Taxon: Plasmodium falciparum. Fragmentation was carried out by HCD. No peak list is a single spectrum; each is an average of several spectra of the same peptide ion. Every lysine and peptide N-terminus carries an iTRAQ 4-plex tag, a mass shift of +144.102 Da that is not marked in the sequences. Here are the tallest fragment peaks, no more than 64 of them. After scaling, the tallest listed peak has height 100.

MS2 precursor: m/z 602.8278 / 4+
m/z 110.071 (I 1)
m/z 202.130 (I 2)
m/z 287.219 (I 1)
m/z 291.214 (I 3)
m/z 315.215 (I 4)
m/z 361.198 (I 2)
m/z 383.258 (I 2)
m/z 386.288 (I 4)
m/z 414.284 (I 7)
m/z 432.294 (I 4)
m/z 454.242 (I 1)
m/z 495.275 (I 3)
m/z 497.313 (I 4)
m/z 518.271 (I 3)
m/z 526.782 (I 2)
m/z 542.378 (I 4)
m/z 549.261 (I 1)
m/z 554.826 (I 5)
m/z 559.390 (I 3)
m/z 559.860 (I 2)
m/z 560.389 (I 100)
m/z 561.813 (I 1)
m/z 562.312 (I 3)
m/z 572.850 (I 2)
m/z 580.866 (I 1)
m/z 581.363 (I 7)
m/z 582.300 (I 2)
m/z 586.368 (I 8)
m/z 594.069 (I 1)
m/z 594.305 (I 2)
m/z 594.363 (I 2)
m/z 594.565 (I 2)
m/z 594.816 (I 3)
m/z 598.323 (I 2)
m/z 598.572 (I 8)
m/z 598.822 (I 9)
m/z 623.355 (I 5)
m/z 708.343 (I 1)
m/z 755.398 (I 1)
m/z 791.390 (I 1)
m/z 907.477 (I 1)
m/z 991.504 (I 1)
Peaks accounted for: 291.214 [y1 +K], 383.258 [y4++ +TTK], 497.313 [y6++ +VE], 554.826 [y7++ +D], 623.355 [y8++ +H], 907.477 [b6], 454.242 [b6++], 518.271 [b7++ +Q], 582.300 [b8++ +Q], 708.343 [b10++ +HD], 598.323 [prec-H2O++++], 598.572 [prec-NH3++++], 110.071 [imm(H)], 598.822 [prec-NH3++++ iso1]
Interpretation: YRSELNQQHDVETTKK - 90%
Mods: only the fixed ones; Formula: C95[13C]9H170N29[15N]3O33; Matched intensity: 22%; Order not shown by the fragments: Y1-N6, V11-E12, T13-K15